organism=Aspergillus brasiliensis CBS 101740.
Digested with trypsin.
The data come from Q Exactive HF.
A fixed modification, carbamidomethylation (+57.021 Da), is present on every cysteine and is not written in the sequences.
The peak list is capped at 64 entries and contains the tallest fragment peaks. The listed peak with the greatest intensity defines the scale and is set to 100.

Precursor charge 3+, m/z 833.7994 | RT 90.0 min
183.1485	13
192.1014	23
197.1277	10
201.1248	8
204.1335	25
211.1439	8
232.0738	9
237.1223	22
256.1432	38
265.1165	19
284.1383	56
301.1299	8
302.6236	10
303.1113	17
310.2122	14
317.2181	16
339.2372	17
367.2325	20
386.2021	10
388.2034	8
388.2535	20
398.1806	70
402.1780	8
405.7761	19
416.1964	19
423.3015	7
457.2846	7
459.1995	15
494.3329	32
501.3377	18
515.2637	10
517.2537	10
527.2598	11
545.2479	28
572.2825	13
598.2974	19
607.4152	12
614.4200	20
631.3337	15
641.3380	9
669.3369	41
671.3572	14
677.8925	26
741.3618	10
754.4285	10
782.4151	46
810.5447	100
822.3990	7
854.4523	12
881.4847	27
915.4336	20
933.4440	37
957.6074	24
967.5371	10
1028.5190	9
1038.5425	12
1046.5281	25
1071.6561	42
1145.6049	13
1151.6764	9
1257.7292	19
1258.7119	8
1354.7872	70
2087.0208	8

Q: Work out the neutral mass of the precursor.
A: The m/z less the proton mass (1.00728), all multiplied by 3, is 2498.376 Da.

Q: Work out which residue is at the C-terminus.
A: Lysine, K.

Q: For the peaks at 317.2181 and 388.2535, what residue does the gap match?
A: Gap of 71.0354 observed, consistent with residue mass 71.0371 for alanine (A).

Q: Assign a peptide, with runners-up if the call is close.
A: YTPIGVCAAIVPWNFPVLLAIGK [99%]

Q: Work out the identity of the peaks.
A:
204.1335 → y2
317.2181 → y3
388.2535 → y4
501.3377 → y5
614.4200 → y6
810.5447 → y8
405.7761 → y8^2
957.6074 → y9
1071.6561 → y10
1257.7292 → y11
1354.7872 → y12
677.8925 → y12^2
265.1165 → b2
631.3337 → b6
933.4440 → b9
1046.5281 → b10
1145.6049 → b11
915.4336 → b9-H2O
1028.5190 → b10-H2O
237.1223 → a2
183.1485 → int(PI-CO)
197.1277 → int(VP)
211.1439 → int(PI)
232.0738 → int(CA)
256.1432 → int(PW-CO)
284.1383 → int(PW)
301.1299 → int(WN)
303.1113 → int(CAA)
310.2122 → int(IVP)
367.2325 → int(PIGV)
398.1806 → int(PWN)
402.1780 → int(VCAA)
416.1964 → int(CAAI)
494.3329 → int(PVLLA)
527.2598 → int(PIGVC)
545.2479 → int(PWNF)
598.2974 → int(PIGVCA)
607.4152 → int(PVLLAI)

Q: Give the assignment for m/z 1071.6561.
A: The annotation at m/z 1071.6561 is y10, which stands for the last 10 residues (NFPVLLAIGK), charge 1+.

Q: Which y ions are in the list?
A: y2, y3, y4, y5, y6, y8, y9, y10, y11 and y12.